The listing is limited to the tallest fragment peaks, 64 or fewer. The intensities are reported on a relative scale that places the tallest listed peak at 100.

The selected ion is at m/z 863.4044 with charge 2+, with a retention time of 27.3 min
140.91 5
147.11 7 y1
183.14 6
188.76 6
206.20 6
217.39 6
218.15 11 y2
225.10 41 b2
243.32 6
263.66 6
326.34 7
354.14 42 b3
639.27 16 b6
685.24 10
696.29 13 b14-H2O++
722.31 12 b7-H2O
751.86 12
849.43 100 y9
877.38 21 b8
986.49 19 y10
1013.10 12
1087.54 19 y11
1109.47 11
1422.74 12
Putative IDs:
1. SHEEGVTHPSSSSSVAK	highly likely
Modifications: none
Elemental formula: C70H112N22O29
Theoretical neutral mass: 1724.7966 Da
Precursor mass error: -1.3 ppm
Share of listed intensity explained: 74%
Bonds covered: 7 of 16
Neutral mass: 1724.794 Da

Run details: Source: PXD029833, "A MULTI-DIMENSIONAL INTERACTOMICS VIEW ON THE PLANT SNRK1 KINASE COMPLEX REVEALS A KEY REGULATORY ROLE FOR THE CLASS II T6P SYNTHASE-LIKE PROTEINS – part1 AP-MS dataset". The biological material was derived from Arabidopsis thaliana. enzyme=trypsin.